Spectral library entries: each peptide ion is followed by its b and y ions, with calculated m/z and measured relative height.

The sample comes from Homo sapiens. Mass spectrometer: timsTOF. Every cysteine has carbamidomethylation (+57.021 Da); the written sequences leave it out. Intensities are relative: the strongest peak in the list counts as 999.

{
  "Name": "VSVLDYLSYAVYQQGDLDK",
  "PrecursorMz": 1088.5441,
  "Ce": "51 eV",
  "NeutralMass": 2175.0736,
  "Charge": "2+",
  "x": [514.2871, 547.2722, 675.3308, 677.3505, 790.4345, 803.3894, 877.4666, 966.4527, 1065.5211, 1136.5582, 1299.6216, 1386.6536, 1499.7377, 1662.8010],
  "h": [999, 579, 496, 398, 526, 248, 263, 751, 481, 390, 315, 300, 300, 346],
  "ion": ["b5+", "y5+", "y6+", "b6+", "b7+", "y7+", "b8+", "y8+", "y9+", "y10+", "y11+", "y12+", "y13+", "y14+"]
}

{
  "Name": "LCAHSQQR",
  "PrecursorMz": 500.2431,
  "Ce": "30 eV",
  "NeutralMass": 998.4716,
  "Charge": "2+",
  "x": [431.2361, 482.2180, 518.2681, 655.3270, 697.3086, 726.3641, 886.3948],
  "h": [254, 690, 645, 354, 118, 999, 400],
  "ion": ["y3+", "b4+", "y4+", "y5+", "b6+", "y6+", "y7+"]
}

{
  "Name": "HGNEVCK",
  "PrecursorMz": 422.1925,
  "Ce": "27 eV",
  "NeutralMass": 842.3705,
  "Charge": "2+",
  "x": [195.0876, 309.1306, 406.2119, 535.2545, 649.2974, 697.2722],
  "h": [999, 617, 852, 490, 920, 705],
  "ion": ["b2+", "b3+", "y3+", "y4+", "y5+", "b6+"]
}